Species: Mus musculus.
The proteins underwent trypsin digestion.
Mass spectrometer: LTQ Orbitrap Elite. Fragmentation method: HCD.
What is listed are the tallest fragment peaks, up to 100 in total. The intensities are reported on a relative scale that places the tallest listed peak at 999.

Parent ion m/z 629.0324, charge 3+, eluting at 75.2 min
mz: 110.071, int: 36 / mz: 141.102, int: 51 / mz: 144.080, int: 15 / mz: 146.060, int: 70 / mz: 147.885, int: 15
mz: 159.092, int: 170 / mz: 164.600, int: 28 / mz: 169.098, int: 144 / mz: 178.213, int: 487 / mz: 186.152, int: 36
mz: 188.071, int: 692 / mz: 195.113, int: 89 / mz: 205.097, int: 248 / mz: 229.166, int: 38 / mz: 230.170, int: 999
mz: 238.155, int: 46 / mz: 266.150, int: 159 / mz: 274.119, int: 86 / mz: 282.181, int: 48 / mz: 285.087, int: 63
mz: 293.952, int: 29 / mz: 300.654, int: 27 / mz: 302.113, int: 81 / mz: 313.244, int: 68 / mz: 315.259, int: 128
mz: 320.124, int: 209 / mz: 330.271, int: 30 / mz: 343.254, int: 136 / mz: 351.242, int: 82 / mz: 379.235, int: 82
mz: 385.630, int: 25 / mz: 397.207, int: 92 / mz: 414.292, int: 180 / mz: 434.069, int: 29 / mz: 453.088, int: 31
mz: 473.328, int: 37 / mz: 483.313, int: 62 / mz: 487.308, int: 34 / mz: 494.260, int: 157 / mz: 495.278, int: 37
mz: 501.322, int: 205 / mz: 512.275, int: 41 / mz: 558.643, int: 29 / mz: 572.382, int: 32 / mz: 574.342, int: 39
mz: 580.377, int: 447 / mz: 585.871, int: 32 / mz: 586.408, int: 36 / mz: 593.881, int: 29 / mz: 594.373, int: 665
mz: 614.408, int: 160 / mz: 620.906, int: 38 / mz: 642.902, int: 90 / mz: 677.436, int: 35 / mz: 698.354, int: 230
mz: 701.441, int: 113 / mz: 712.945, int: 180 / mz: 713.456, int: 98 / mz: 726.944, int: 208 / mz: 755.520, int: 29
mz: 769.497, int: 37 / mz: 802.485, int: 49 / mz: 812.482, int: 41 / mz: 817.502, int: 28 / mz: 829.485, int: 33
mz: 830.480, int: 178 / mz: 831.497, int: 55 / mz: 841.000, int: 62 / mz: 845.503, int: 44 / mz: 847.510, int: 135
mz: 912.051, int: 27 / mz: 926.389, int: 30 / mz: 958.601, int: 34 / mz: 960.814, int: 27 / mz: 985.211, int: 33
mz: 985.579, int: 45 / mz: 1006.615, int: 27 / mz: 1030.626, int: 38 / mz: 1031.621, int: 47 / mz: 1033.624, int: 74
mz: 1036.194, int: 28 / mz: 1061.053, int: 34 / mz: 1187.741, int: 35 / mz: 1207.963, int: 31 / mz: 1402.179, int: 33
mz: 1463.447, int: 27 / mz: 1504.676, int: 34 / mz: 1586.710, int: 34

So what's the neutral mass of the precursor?
In daltons, 1884.075, from (m/z − 1.00728) × 3.

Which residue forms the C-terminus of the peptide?
Tryptophan (W)

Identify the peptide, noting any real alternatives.
[+229.1629]-LASLSEK[+229.1629]PPAIDW
Confidence in the match: very high, 99%
Also possible: none

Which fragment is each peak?
imm(W) 159.092; y1+ 205.097; tag ion 230.170; PPA internal 266.150; PAI internal 282.181; y2-H2O+ 302.113; a1+ 315.259; y2+ 320.124; b1+ 343.254; PPAI internal 379.235; PAID internal 397.207; b2+ 414.292; a3+ 473.328; b3-H2O+ 483.313; PPAID internal 494.260; b3+ 501.322; SEK[+229.1629] internal 574.342; b7++ 594.373; b4+ 614.408; b8++ 642.902; y6+ 698.354; b5+ 701.441; b10++ 726.944; a6+ 802.485; b6+ 830.480; b12++ 841.000; b7+ 1187.741